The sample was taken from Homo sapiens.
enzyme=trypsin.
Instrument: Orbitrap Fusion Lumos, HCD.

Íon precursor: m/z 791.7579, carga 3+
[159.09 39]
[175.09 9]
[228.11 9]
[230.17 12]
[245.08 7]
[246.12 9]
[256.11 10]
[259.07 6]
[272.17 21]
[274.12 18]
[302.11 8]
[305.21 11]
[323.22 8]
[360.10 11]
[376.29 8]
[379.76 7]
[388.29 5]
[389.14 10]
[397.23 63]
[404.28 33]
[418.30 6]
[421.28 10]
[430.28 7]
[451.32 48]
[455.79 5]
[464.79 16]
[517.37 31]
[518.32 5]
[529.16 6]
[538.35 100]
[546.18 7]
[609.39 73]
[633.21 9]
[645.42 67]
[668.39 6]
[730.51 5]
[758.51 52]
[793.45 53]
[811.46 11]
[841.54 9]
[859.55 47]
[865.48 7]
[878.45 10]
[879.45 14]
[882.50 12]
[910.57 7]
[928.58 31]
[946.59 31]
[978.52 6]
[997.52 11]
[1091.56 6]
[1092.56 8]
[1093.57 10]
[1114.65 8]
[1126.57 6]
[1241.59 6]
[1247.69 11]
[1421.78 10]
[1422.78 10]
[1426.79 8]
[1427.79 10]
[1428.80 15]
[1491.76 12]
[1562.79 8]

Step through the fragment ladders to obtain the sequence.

The 3+ precursor at m/z 791.7579 corresponds to a neutral mass of 2372.252 Da.

Reading from the C-terminal end, the y series starts at water plus a proton (19.018):
y1 451.32: +432.30 = K(+304.21)
y2 538.35: +87.03 = S
y3 609.39: +71.04 = A
y(n) 811.46: +202.07 = a gap consistent with A + M, or D + S
y(n) 882.50: +71.04 = A
y(n) 997.52: +115.02 = D
y(n) 1126.57: +129.05 = E
y(n) 1241.59: +115.02 = D
From the final y ion to the whole peptide (MH+): 1131.67 = residues not identified by this step

b series | from N-terminus | start H+ (1.007):
b1 404.28: +403.27 = V with the terminal +304.21
b2 517.37: +113.09 = L/I
b3 645.42: +128.05 = Q
b4 758.51: +113.09 = L/I
b5 859.55: +101.04 = T
b6 946.59: +87.04 = S
b8 1247.69: +301.10 = a gap consistent with D + W
b10 1491.76: +244.07 = a gap consistent with D + E, or M(+15.99) + P
b11 1562.79: +71.03 = A

Joining the ladders at b 946.59 and y 1241.59: 186.09 = W

Combined: [TMTpro]-VLQLTSWDEDA[202.07]ASK[TMTpro]. These steps give only the mass of each gap. L stands for leucine or isoleucine, which have the same mass.

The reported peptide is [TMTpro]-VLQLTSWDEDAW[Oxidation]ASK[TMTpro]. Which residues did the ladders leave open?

- W[Oxidation]: calculated 202.074, observed 202.07
Calculated mass 2372.251 Da; observed 2372.252 Da.

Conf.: fairly confident, 90%
Annotated peaks:
y2+ 538.35
y3+ 609.39
b3+ 645.42
y4-H2O++ 397.23
y4-H2O+ 793.45
b4+ 758.51
y1+ 451.32
b5+ 859.55
imm(W) 159.09
b1+ 404.28
b6-H2O+ 928.58
b6+ 946.59
b2+ 517.37
internal-SW 274.12
y5+ 882.50
b10+ 1491.76
cleaved tag 305.21
b8+ 1247.69
internal-DED 360.10
y4+ 811.46
y6+ 997.52
internal-SWD 389.14
internal-SW-H2O 256.11
internal-SW-CO 246.12
b5-H2O+ 841.54
b7-H2O+ 1114.65
b11+ 1562.79
internal-WD 302.11
a1+ 376.29
internal-DE 245.08
y5-NH3+ 865.48
internal-WDED 546.18
y8+ 1241.59
y7+ 1126.57
a4+ 730.51